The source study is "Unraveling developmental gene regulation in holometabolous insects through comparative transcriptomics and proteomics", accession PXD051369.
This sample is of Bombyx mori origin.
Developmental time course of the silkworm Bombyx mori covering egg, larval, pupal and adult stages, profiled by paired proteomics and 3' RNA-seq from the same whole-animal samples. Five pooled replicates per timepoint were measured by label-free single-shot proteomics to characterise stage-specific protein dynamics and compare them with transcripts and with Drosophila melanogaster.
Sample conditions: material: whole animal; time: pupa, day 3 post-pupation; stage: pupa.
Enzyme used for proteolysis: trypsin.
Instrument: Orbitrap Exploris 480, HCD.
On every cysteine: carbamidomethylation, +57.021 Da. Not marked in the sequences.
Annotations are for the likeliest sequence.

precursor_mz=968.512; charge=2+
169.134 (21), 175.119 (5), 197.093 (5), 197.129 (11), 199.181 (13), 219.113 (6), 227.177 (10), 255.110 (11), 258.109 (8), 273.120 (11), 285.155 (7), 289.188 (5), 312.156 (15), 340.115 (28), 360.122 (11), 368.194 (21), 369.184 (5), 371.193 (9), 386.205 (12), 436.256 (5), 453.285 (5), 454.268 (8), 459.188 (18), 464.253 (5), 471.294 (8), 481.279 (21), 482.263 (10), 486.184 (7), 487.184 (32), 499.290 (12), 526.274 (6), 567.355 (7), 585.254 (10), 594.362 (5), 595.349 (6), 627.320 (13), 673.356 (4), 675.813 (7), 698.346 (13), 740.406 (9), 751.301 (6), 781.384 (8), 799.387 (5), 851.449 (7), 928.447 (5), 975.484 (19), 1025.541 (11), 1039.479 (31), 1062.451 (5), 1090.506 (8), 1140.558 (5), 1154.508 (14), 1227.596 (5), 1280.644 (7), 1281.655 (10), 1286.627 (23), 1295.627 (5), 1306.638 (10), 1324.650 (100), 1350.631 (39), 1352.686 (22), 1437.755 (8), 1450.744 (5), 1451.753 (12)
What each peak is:
m/z 1324.650: y12
m/z 481.279: b5-H2O
m/z 199.181: a2
m/z 627.320: y5
m/z 499.290: b5
m/z 386.205: int LGNT
m/z 255.110: int GNT-H2O
m/z 1025.541: y9
m/z 273.120: int GNT
m/z 482.263: b5-NH3
m/z 585.254: int PSDGEV
m/z 227.177: b2
m/z 1306.638: y12-H2O
m/z 740.406: y6
m/z 471.294: a5
m/z 1437.755: y13
m/z 285.155: int LGN
m/z 486.184: int PSDGE
m/z 595.349: b6-NH3
m/z 526.274: y4
m/z 594.362: b6-H2O
m/z 1140.558: y10
m/z 1227.596: y11
Plausible peptides:
1. ILGNTIPSDGEVLTFTMK [0.99]
PTMs: none
Chemical formula: C86H142N20O28S
Calculated monoisotopic mass: 1935.0023 Da
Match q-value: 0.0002
Source protein: Mitochondrial aldehyde dehydrogenase (692889, Q2F5Y9)
Residues: 127-144
Taxon: Bombyx mori
Neutral mass: 1935.009 Da